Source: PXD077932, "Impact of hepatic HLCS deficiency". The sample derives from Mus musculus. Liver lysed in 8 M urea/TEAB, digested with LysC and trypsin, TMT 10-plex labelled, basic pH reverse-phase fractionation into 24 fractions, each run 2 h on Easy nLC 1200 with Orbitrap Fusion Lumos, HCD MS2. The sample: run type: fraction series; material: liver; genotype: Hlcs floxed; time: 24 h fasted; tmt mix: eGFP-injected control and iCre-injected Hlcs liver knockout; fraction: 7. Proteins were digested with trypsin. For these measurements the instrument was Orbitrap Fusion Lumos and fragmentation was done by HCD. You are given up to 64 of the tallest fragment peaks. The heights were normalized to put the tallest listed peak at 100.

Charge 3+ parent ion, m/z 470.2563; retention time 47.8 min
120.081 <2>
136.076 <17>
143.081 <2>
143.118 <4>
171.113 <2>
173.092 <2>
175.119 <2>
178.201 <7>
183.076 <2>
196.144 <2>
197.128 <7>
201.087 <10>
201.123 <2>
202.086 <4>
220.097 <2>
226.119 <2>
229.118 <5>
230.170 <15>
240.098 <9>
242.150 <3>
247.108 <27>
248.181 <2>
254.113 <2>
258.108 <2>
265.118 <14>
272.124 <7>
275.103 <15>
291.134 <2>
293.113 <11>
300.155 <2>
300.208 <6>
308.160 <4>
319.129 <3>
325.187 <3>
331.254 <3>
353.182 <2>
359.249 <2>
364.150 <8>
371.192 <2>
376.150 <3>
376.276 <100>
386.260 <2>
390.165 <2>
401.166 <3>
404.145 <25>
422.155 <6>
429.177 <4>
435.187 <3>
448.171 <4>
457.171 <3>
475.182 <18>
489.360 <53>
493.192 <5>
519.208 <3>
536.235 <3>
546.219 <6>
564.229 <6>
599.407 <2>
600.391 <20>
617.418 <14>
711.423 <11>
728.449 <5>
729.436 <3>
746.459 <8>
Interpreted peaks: 376.28: y1 +K(+229.16); 489.36: y2 +L; 617.42: y3 +Q; 746.46: y4 +E; 293.11: b2 +EY; 422.16: b3 +E; 493.19: b4 +A; 564.23: b5 +A; 359.25: y1-NH3; 599.41: y3-H2O; 600.39: y3-NH3; 728.45: y4-H2O; 729.44: y4-NH3; 275.10: b2-H2O; 404.15: b3-H2O; 475.18: b4-H2O; 546.22: b5-H2O; 265.12: a2; 536.24: a5; 143.08: int. AA; 143.12: int. AV-CO; 171.11: int. AV; 173.09: int. EA-CO; 183.08: int. EA-H2O; 201.09: int. EA; 201.12: int. VE-CO; 229.12: int. VE; 240.10: int. EQ-H2O; 242.15: int. QL; 254.11: int. EAA-H2O; 258.11: int. EQ; 272.12: int. EAA; 300.16: int. AVE; 353.18: int. EQL-H2O; 364.15: int. YEA; 371.19: int. EQL; 435.19: int. YEAA; 136.08: immonium Y; 230.17: intact tag
Sequences that fit: {"EYEAAVEQLK(+229.16)": 0.99}
Modified residues: a TMT 6/10/11-plex tag on K10
Calculated mass: 1407.7449 Da
Precursor mass error: +1.6 ppm
Intensity explained: 79%
Cleavages seen: 8 of 9
Protein match: ATPase family AAA domain-containing protein 3A (Atad3a, Q925I1)
Residues: 94-103
Protein's organism: Mus musculus
Residues the ladder does not order: E1-Y2